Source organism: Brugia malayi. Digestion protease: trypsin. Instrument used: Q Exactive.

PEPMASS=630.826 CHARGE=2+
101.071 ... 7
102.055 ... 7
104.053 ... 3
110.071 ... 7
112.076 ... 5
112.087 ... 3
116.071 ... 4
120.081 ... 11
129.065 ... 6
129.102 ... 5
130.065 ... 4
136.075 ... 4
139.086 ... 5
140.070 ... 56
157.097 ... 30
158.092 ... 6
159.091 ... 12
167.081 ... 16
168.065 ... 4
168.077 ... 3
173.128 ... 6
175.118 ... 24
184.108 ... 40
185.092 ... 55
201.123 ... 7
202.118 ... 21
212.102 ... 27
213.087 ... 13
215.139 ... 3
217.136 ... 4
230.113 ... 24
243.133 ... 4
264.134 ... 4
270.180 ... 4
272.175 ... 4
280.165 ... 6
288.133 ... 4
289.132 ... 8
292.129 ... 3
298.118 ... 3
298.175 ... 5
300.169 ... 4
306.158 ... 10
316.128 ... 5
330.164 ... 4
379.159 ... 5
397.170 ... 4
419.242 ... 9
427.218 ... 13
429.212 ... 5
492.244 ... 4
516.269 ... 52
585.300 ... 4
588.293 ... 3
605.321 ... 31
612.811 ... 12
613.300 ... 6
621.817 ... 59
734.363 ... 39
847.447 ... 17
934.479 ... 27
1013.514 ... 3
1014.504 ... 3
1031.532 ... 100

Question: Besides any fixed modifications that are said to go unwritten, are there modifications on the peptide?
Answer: No, there is none to report.

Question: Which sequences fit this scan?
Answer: QTPSIEWLMR
Conf.: 99%

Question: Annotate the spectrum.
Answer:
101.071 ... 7 a1
102.055 ... 7 immonium E
104.053 ... 3 immonium M
110.071 ... 7 n/a
112.076 ... 5 n/a
112.087 ... 3 immonium R-NH3
116.071 ... 4 n/a
120.081 ... 11 n/a
129.065 ... 6 n/a
129.102 ... 5 n/a
130.065 ... 4 n/a
136.075 ... 4 n/a
139.086 ... 5 n/a
140.070 ... 56 n/a
157.097 ... 30 PS-CO internal
158.092 ... 6 y1-NH3
159.091 ... 12 immonium W
167.081 ... 16 PS-H2O internal
168.065 ... 4 n/a
168.077 ... 3 n/a
173.128 ... 6 SI-CO internal
175.118 ... 24 y1
184.108 ... 40 n/a
185.092 ... 55 PS internal
201.123 ... 7 SI internal
202.118 ... 21 a2
212.102 ... 27 b2-H2O
213.087 ... 13 b2-NH3
215.139 ... 3 IE-CO internal
217.136 ... 4 n/a
230.113 ... 24 b2
243.133 ... 4 IE internal
264.134 ... 4 n/a
270.180 ... 4 n/a
272.175 ... 4 WL-CO internal
280.165 ... 6 PSI-H2O internal
288.133 ... 4 EW-CO internal
289.132 ... 8 y2-NH3
292.129 ... 3 n/a
298.118 ... 3 EW-H2O internal
298.175 ... 5 PSI internal
300.169 ... 4 WL internal
306.158 ... 10 y2
316.128 ... 5 EW internal
330.164 ... 4 SIE internal
379.159 ... 5 n/a
397.170 ... 4 b4-NH3
419.242 ... 9 y3
427.218 ... 13 PSIE internal
429.212 ... 5 IEW internal
492.244 ... 4 n/a
516.269 ... 52 y8^2
585.300 ... 4 n/a
588.293 ... 3 y4-NH3
605.321 ... 31 y4
612.811 ... 12 n/a
613.300 ... 6 PSIEW internal
621.817 ... 59 precursor-H2O^2
734.363 ... 39 y5
847.447 ... 17 y6
934.479 ... 27 y7
1013.514 ... 3 y8-H2O
1014.504 ... 3 y8-NH3
1031.532 ... 100 y8

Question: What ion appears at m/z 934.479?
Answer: Peak at m/z 934.479, assigned y7: the last 7 residues (SIEWLMR), charge 1+.

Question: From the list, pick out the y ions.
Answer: y1, y2, y3, y4, y5, y6, y7 and y8.

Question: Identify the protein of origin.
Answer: Bm7847 (Bm7847, A0A1I9GBQ3), residues 131 to 140.

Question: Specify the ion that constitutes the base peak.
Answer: Identity of m/z 1031.532: y8 - the last 8 residues (PSIEWLMR), charge 1+.